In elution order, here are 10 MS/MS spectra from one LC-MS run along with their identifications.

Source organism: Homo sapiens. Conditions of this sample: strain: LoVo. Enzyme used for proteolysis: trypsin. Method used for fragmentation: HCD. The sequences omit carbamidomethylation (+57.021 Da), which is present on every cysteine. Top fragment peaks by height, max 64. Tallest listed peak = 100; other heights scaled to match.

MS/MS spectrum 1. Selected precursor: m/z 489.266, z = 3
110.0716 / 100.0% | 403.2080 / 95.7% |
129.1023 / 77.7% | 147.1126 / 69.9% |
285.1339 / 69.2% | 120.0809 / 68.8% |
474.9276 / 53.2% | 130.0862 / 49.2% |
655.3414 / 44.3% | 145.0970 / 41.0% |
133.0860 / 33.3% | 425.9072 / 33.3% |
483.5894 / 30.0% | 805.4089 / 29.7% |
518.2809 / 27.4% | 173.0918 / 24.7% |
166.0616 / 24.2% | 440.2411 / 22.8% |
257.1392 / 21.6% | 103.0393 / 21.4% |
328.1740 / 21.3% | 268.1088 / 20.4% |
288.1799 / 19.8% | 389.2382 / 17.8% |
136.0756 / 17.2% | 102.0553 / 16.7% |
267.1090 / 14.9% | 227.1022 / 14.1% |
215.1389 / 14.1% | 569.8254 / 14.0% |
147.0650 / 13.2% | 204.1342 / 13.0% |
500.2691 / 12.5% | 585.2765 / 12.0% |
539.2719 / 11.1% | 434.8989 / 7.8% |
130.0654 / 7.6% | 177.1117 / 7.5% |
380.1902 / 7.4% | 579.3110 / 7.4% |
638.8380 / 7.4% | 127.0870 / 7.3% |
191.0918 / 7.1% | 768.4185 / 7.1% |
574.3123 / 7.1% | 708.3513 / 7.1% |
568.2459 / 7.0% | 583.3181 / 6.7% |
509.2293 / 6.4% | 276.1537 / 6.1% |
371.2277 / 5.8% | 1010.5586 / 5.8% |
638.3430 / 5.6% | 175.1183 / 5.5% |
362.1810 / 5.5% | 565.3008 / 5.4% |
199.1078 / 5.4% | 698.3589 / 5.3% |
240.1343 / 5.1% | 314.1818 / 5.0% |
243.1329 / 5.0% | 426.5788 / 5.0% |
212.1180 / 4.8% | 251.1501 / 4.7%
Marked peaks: y1 +K at 147.1126; y2 +E at 276.1537; y3 +L at 389.2382; y4 +E at 518.2809; y5 +H at 655.3414; y5++ at 328.1740; y6 +I at 768.4185; y8 +EI at 1010.5586; y9++ +K at 569.8254; y10+++ +H at 425.9072; b4 at 585.2765; b5 +I at 698.3589; b8++ +IHE at 539.2719; y1-H2O at 129.1023; y1-NH3 at 130.0862; y3-H2O at 371.2277; y4-H2O at 500.2691; b4-NH3 at 568.2459; prec-NH3+++ at 483.5894; IHE-H2O internal at 362.1810; IHE internal at 380.1902; E immonium at 102.0553; H immonium at 110.0716; F immonium at 120.0809
Call: [Carbamyl]-FHKEIIHELEK (confident)
PTMs: carbamylation on the N-terminus; Elemental formula: C67H104N18O19; Calculated mass: 1464.7725 Da; Protein match: BAR/IMD domain-containing adapter protein 2-like 1 (BAIAP2L1, Q9UHR4); Precursor neutral mass: 1464.776 Da; Order taken from the database: none

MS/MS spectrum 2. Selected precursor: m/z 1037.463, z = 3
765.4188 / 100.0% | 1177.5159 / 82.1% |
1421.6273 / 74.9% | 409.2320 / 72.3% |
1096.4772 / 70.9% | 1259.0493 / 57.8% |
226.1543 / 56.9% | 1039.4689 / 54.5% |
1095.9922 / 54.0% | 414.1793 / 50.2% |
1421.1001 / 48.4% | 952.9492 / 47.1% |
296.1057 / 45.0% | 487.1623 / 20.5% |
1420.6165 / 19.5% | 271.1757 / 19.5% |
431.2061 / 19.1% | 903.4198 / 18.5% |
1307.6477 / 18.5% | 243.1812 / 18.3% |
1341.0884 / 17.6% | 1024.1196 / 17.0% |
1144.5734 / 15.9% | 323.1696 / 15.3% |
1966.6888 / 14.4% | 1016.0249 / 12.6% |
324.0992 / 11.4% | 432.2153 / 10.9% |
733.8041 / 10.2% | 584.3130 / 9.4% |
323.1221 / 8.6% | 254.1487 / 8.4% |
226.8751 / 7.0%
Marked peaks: y3 +PHR at 409.2320; y6 +PMK at 765.4188; y10 at 1144.5734; y11 +Y at 1307.6477; y19++ at 1095.9922; y20++ +Y at 1177.5159; y21++ +Y at 1259.0493; y23++ +CY at 1420.6165; b2 +[Carbamyl]-KV at 271.1757; b3 +C at 431.2061; b2-NH3 at 254.1487; b3-NH3 at 414.1793; a2 at 243.1812; KP internal at 226.1543; CY-CO internal at 296.1057; CY internal at 324.0992; CYY internal at 487.1623
Call: [Carbamyl]-KVCYYYDGDVGNYYYGQGHPMKPHR (fairly confident)
PTMs: carbamylation on the N-terminus; Elemental formula: C140H192N38O40S2; Calculated mass: 3109.3599 Da; Protein match: Histone deacetylase 1 (HDAC1, Q13547); Precursor neutral mass: 3109.367 Da; Order taken from the database: K1-V2, D7-Y14, G16-H19, P20-K22, P23-R25

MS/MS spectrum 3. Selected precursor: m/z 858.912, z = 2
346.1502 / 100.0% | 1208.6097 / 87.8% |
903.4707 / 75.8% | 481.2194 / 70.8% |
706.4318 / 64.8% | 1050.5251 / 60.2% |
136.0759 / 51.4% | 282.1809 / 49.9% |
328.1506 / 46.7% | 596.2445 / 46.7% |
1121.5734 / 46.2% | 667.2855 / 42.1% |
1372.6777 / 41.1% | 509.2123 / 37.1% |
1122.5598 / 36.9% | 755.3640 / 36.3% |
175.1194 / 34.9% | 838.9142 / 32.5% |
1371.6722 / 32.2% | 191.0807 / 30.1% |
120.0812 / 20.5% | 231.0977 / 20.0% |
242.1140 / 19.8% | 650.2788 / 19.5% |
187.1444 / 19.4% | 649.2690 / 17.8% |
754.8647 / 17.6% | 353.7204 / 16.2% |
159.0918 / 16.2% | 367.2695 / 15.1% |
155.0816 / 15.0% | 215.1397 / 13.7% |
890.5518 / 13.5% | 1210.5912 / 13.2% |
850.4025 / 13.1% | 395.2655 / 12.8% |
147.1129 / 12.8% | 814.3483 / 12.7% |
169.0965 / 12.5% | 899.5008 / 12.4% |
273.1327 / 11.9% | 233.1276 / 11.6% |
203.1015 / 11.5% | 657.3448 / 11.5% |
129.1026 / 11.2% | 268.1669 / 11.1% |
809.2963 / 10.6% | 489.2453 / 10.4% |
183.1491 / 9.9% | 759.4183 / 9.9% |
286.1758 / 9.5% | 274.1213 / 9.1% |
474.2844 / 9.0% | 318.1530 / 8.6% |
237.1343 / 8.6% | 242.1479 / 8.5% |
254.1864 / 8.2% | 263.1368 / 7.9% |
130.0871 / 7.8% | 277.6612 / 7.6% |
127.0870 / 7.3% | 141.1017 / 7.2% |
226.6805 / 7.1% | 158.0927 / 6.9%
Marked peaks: y1 +R at 175.1194; y3 +WL at 474.2844; y6 +VGE at 759.4183; y8 +GS at 903.4707; y9 +F at 1050.5251; y10 +A at 1121.5734; y11 +S at 1208.6097; y12 +Y at 1371.6722; y13++ +H at 754.8647; b3 +[Gln->pyro-Glu]-QPH at 346.1502; b4 +Y at 509.2123; b5 +S at 596.2445; b6 +A at 667.2855; b7 +F at 814.3483; y1-NH3 at 158.0927; b2-H2O at 191.0807; b6-H2O at 649.2690; a3 at 318.1530; a4 at 481.2194; prec-NH3++ at 850.4025; F immonium at 120.0812; Y immonium at 136.0759; W immonium at 159.0918; y12 isotope at 1372.6777
Call: [Gln->pyro-Glu]-QPHYSAFGSVGEWLR (confident)
PTMs: cyclisation to pyroglutamate on the N-terminus; Elemental formula: C80H109N21O22; Calculated mass: 1715.8056 Da; Protein match: Ephrin type-B receptor 4 (EPHB4, P54760); Precursor neutral mass: 1715.809 Da; Order taken from the database: Q1-P2, G8-S9, V10-E12, W13-L14

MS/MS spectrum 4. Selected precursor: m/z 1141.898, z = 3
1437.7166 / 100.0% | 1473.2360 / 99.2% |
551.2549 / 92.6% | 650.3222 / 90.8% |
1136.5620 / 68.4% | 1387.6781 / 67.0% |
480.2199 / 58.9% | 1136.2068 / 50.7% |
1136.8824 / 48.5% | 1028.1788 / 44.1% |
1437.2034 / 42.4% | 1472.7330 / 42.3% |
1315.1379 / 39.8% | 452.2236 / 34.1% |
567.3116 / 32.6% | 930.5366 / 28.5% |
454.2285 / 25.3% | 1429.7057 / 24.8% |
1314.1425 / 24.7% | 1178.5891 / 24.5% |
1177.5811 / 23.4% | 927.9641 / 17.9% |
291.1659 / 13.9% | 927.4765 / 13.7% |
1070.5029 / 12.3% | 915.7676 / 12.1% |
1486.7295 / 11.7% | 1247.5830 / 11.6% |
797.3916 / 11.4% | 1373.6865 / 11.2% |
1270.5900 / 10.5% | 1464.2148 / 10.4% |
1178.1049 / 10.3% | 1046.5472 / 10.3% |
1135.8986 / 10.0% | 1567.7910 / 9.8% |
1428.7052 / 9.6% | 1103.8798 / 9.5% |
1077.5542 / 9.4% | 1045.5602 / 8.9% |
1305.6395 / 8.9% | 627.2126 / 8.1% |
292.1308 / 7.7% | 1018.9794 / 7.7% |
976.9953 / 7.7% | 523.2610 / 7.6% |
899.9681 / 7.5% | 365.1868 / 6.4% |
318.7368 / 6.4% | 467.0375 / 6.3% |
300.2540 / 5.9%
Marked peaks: y3 +SGK at 291.1659; y4 +Y at 454.2285; y5 +L at 567.3116; y8 +IHL at 930.5366; y9 +D at 1045.5602; y17++ at 927.4765; y20++ +NSV at 1077.5542; y22++ +AE at 1177.5811; y24++ +CL at 1314.1425; y25++ +F at 1387.6781; y26++ +V at 1437.2034; y27++ +A at 1472.7330; b4 at 480.2199; b5 +A at 551.2549; b6 +V at 650.3222; b7 +F at 797.3916; b9 +CL at 1070.5029; b11 +AE at 1270.5900; b23++ at 1247.5830; y24-NH3++ at 1305.6395; y26-NH3++ at 1428.7052; y27-NH3++ at 1464.2148; a4 at 452.2236; a5 at 523.2610; prec-H2O+++ at 1135.8986; prec-NH3+++ at 1136.2068; y26++ isotope at 1437.7166; y27++ isotope at 1473.2360
Call: DNLHAVFCLAENSVGPNATRPDDIHLLYSGK (fairly confident)
PTMs: only the fixed ones; Elemental formula: C149H231N43O48S; Calculated mass: 3422.6677 Da; Protein match: Probable aminopeptidase NPEPL1 (NPEPL1, Q8NDH3); Precursor neutral mass: 3422.672 Da; Order taken from the database: D1-H4, C8-L9, A10-E11, N12-V14, G15-D22, I24-L26, S29-K31

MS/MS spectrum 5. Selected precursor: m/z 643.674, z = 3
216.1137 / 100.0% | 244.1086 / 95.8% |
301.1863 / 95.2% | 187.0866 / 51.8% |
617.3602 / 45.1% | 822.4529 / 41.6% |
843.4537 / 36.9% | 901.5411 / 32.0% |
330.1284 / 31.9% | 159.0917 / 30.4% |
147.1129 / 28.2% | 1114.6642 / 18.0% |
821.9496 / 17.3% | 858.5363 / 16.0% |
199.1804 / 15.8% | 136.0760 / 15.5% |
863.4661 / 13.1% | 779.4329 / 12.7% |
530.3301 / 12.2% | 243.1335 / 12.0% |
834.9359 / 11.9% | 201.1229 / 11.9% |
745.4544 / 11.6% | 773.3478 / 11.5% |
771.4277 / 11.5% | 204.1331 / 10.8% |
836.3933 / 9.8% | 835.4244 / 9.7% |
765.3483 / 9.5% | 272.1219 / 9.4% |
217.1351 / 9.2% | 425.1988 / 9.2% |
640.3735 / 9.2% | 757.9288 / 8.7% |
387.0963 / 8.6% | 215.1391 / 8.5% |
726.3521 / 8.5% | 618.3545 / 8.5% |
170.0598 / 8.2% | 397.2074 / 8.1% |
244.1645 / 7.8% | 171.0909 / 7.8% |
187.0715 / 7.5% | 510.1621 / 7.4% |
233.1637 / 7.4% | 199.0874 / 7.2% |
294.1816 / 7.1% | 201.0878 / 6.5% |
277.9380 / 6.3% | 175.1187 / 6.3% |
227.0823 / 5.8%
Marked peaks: y1 +K at 147.1129; y2 +G at 204.1331; y3 +P at 301.1863; y5 +TK at 530.3301; y6 +S at 617.3602; y7 +K at 745.4544; y8 +I at 858.5363; y15++ at 821.9496; EEA internal at 330.1284; W immonium at 159.0917
Call: [Carbamyl]-GWEEALENVIKSTKPGK (fairly confident); GWEEALENVIK[Carbamyl]STKPGK (doubtful)
PTMs: carbamylation on the N-terminus; Elemental formula: C85H137N23O28; Calculated mass: 1928.0003 Da; Protein match: HEAT repeat-containing protein 1 (HEATR1, Q9H583); Precursor neutral mass: 1928.000 Da; Order taken from the database: G1-W2, E3-V9, T13-K14

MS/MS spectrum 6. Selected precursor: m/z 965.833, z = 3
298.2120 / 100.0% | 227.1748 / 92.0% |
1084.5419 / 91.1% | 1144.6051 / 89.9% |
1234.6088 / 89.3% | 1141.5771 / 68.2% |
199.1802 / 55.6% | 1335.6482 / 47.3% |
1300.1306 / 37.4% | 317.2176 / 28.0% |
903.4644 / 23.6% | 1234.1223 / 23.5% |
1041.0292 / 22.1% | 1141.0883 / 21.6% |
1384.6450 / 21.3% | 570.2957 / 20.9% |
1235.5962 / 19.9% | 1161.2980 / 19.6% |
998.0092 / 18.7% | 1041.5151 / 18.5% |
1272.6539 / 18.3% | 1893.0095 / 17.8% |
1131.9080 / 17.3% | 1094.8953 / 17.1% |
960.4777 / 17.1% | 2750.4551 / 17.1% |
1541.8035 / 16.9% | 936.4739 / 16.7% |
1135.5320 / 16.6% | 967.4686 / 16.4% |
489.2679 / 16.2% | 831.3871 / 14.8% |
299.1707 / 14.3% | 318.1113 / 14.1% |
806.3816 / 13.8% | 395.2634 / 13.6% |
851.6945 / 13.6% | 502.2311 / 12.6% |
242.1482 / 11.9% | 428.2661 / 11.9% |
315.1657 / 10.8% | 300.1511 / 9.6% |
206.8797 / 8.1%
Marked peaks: y3 +GLK at 317.2176; y5 +GD at 489.2679; y11 at 1144.6051; y12 +Q at 1272.6539; y16++ at 903.4644; y19++ +SST at 1041.0292; y20++ +S at 1084.5419; y21++ +L at 1141.0883; y23++ +GE at 1234.1223; b2 +LL at 227.1748; b3 +A at 298.2120; a2 at 199.1802; LQ internal at 242.1482; MGE internal at 318.1113
Call: LLAMGELSSSTPWHLQPTCAIIGDGLK (fairly confident)
PTMs: only the fixed ones; Elemental formula: C128H207N33O39S2; Calculated mass: 2894.4670 Da; Protein match: ADP-ribosylation factor-like protein 4A (ARL4A, P40617); Precursor neutral mass: 2894.477 Da; Order taken from the database: G5-E6, S9-T11, P12-L15, P17-I22, G23-D24, G25-K27

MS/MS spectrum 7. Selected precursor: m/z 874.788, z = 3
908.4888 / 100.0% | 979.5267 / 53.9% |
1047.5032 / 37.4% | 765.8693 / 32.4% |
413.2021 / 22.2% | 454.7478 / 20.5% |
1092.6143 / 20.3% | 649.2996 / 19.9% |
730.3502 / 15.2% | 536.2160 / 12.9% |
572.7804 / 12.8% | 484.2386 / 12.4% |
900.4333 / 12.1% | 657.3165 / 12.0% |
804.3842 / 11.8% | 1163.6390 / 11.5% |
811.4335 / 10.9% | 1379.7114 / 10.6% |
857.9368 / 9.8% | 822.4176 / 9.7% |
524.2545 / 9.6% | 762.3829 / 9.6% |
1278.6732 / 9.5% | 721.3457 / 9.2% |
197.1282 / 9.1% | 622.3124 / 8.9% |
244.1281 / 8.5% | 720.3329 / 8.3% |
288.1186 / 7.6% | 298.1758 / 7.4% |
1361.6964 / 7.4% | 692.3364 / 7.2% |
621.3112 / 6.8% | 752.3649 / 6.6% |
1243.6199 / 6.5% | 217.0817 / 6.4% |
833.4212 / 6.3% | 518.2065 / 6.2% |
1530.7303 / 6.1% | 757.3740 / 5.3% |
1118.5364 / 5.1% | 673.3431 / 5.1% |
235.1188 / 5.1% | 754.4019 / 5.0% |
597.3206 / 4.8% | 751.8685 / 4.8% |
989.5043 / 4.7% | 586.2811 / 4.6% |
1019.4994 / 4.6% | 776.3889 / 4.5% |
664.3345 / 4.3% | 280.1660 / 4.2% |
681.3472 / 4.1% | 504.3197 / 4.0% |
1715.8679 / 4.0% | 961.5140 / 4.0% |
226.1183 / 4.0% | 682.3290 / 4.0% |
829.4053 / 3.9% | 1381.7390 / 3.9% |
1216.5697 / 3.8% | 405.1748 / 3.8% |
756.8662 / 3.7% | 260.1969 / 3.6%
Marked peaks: y2 +IK at 260.1969; y4 +MI at 504.3197; y7 +GYS at 811.4335; y8 +P at 908.4888; y8++ at 454.7478; y9 +A at 979.5267; y10 +I at 1092.6143; y11 +A at 1163.6390; y12 +D at 1278.6732; y13 +T at 1379.7114; b2 +KD at 244.1281; b6 at 682.3290; b7 +F at 829.4053; b8 +A at 900.4333; b9 +F at 1047.5032; b9++ at 524.2545; b10++ +P at 572.7804; b11 +V at 1243.6199; b11++ at 622.3124; b13++ +TD at 730.3502; b14 +A at 1530.7303; b14++ at 765.8693; b15++ +I at 822.4176; b16++ +A at 857.9368; y9-H2O at 961.5140; y13-H2O at 1361.6964; b2-H2O at 226.1183; b13-H2O++ at 721.3457; b14-H2O++ at 756.8662; a9 at 1019.4994; PV internal at 197.1282; TD internal at 217.0817; PH internal at 235.1188; PVT-H2O internal at 280.1660; TDA internal at 288.1186; PVT internal at 298.1758; PGYS internal at 405.1748; PVTD internal at 413.2021; PVTDA internal at 484.2386; PGYSM internal at 536.2160; PVTDAI internal at 597.3206; PGYSMI internal at 649.2996; PHGFFA internal at 657.3165; b14-H2O++ isotope at 757.3740
Call: KDPHGFFAFPVTDAIAPGYSMIIK (confident)
PTMs: none; Elemental formula: C125H184N28O32S; Calculated mass: 2621.3352 Da; Protein match: Bromodomain-containing protein 9 (BRD9, Q9H8M2); Precursor neutral mass: 2621.342 Da; Order taken from the database: K1-D2, P3-F6, G18-S20, M21-I22, I23-K24

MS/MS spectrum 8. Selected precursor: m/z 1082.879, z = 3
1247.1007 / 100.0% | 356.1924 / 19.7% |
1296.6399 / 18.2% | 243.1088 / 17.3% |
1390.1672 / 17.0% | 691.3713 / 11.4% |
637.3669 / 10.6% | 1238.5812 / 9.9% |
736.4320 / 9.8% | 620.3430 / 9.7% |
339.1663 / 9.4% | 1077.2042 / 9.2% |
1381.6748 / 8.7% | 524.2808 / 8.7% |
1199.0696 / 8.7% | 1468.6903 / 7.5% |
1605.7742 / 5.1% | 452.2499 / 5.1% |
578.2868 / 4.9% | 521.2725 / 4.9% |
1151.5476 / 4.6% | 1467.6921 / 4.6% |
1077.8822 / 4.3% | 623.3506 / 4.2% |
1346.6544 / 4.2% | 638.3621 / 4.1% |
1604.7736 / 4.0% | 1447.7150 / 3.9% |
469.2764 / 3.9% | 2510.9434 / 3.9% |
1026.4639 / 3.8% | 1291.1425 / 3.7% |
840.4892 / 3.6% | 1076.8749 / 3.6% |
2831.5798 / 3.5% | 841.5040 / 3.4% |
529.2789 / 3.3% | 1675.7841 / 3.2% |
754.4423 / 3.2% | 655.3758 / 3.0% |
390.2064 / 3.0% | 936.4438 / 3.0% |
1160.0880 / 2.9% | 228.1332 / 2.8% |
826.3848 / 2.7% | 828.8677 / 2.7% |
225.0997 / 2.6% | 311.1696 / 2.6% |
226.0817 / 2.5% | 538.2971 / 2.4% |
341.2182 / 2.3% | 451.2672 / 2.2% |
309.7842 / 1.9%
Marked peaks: y3 +SQR at 390.2064; y5 +ST at 578.2868; y6 +I at 691.3713; y13 at 1467.6921; y14 +H at 1604.7736; y15 +A at 1675.7841; y22++ at 1247.1007; y23++ +V at 1296.6399; b2 +QN at 243.1088; b3 +L at 356.1924; b4 +L at 469.2764; b6 +SV at 655.3758; b7 +V at 754.4423; y22-NH3++ at 1238.5812; b2-H2O at 225.0997; b2-NH3 at 226.0817; b3-NH3 at 339.1663; b4-H2O at 451.2672; b4-NH3 at 452.2499; b5-H2O at 538.2971; b6-H2O at 637.3669; b7-H2O at 736.4320; prec-H2O+++ at 1076.8749; prec-NH3+++ at 1077.2042; NL internal at 228.1332; NLL internal at 341.2182; y13 isotope at 1468.6903; y14 isotope at 1605.7742
Call: QNLLSVVPPSQFNFAHSGFQLEDISTSQR (fairly confident)
PTMs: none; Elemental formula: C144H220N40O46; Calculated mass: 3245.6105 Da; Protein match: Putative Polycomb group protein ASXL2 (ASXL2, Q76L83); Precursor neutral mass: 3245.615 Da; Order taken from the database: Q1-N2, S5-V6, P8-F14, S17-D23, S25-T26, S27-R29

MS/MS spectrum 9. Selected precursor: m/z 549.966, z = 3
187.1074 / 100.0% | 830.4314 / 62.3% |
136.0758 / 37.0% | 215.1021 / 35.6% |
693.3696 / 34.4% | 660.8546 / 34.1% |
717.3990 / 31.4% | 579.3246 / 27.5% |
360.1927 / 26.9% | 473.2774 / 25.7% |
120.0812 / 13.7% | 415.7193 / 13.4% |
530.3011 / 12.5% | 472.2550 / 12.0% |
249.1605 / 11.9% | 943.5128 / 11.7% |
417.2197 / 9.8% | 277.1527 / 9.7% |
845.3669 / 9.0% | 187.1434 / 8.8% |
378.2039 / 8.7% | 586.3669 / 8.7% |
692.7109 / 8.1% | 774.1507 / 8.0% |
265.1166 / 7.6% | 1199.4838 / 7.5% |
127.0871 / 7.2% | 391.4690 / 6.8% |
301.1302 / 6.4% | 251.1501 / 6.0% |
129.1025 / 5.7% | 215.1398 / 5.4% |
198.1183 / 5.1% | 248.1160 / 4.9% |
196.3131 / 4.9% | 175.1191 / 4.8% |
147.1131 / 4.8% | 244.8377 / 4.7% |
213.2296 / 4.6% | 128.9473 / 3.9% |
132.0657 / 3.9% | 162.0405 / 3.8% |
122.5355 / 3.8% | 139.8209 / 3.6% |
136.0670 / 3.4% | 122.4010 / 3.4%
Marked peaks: y1 +R at 175.1191; y3 +NQ at 417.2197; y4 +I at 530.3011; y5 +Y at 693.3696; y6 +H at 830.4314; y6++ at 415.7193; y7 +I at 943.5128; y7++ at 472.2550; y9++ +TL at 579.3246; y10++ +Y at 660.8546; y11++ +I at 717.3990; b2 +DV at 215.1021; a2 at 187.1074; TL-CO internal at 187.1434; TL internal at 215.1398; IY-CO internal at 249.1605; IH internal at 251.1501; YT internal at 265.1166; IY internal at 277.1527; HY internal at 301.1302; IYT-H2O internal at 360.1927; IYT internal at 378.2039; Y immonium at 136.0758
Call: DVIYTLIHYINQR (confident)
PTMs: none; Elemental formula: C76H118N20O21; Calculated mass: 1646.8780 Da; Protein match: Serine-protein kinase ATM (ATM, Q13315); Precursor neutral mass: 1646.876 Da; Order taken from the database: D1-V2, T5-L6, N11-Q12

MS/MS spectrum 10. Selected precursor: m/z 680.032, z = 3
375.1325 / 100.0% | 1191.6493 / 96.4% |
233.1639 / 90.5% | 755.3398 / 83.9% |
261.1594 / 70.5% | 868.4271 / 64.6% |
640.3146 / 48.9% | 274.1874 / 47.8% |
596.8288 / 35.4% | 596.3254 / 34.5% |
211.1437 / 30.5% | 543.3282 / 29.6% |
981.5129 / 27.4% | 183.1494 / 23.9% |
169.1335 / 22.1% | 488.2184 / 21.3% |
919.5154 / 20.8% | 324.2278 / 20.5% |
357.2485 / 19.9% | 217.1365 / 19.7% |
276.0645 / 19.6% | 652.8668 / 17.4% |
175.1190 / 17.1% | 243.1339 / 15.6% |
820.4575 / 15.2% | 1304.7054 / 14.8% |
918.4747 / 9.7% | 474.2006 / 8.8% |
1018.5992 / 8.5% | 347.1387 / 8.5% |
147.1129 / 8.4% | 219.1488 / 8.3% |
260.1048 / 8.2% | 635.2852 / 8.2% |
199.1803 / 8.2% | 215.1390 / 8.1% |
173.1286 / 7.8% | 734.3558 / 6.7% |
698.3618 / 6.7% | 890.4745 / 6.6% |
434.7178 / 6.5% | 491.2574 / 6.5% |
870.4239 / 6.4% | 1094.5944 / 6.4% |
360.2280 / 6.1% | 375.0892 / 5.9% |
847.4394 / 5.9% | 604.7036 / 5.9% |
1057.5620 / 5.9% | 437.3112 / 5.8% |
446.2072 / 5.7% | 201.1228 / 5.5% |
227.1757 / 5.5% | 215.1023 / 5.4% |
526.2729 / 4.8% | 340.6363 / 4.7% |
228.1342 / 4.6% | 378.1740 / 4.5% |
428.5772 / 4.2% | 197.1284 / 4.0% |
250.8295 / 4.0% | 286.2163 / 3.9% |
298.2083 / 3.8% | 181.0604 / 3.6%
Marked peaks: y1 +R at 175.1190; y2 +V at 274.1874; y4 +HD at 526.2729; y5 +N at 640.3146; y6 +N[Deamidated] at 755.3398; y6++ at 378.1740; y7 +I at 868.4271; y7++ at 434.7178; y8 +I at 981.5129; y8++ at 491.2574; y9 +L at 1094.5944; y10 +P at 1191.6493; y10++ at 596.3254; y11++ +L at 652.8668; b2 +LF at 261.1594; b3 +V at 360.2280; b5 +CD at 635.2852; b6 +V at 734.3558; b7 +L at 847.4394; b9 +PL at 1057.5620; a2 at 233.1639; LP-CO internal at 183.1494; LI-CO internal at 199.1803; LP internal at 211.1437; DV internal at 215.1023; LI internal at 227.1757; VC internal at 260.1048; CD internal at 276.0645; LPL internal at 324.2278; VCD internal at 375.1325; LPLI internal at 437.3112; VCDV internal at 474.2006; CDVL internal at 488.2184; y10++ isotope at 596.8288
Call: LFVCDVLPLIIN[Deamidated]NHDVR (confident)
PTMs: deamidation on N12; Elemental formula: C92H148N24O26S; Calculated mass: 2037.0717 Da; Protein match: Integrator complex subunit 10 (INTS10, Q9NVR2); Precursor neutral mass: 2037.074 Da; Order taken from the database: L1-F2, C4-D5, H14-D15